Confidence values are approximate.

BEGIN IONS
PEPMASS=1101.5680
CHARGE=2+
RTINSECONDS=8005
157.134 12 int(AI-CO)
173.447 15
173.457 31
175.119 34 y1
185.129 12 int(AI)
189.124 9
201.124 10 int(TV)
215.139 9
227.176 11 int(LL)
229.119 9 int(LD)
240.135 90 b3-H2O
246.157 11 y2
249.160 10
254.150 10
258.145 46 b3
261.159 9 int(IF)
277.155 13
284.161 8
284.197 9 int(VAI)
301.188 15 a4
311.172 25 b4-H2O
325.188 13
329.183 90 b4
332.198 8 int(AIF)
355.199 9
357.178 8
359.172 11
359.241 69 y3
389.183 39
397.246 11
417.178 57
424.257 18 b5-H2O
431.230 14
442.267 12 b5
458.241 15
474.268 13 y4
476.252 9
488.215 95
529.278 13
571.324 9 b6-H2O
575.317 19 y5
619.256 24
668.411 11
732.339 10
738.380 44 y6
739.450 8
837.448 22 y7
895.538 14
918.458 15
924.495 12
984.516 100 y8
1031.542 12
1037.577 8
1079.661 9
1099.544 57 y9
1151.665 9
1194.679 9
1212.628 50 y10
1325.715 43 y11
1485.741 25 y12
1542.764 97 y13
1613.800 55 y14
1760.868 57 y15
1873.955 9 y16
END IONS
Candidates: {"GTVAIFAGC[Carbamidomethyl]LLDFVYTDLAR": "almost certain, 99%"}
Chemical formula: C101H156N24O29S
Error: +1.1 ppm
Measured neutral mass: 2201.121 Da
Residues whose order the peaks leave open: G1-V3

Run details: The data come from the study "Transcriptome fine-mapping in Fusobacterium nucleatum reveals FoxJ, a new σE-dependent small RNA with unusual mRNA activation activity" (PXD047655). Taxonomy: Fusobacterium nucleatum subsp. nucleatum ATCC 23726. Recorded for this sample: strain: ATCC 23726; material: cells; genome: NZ_CP028109.1. Protease used: trypsin. Fragmentation was carried out by HCD, with Orbitrap Fusion as the instrument.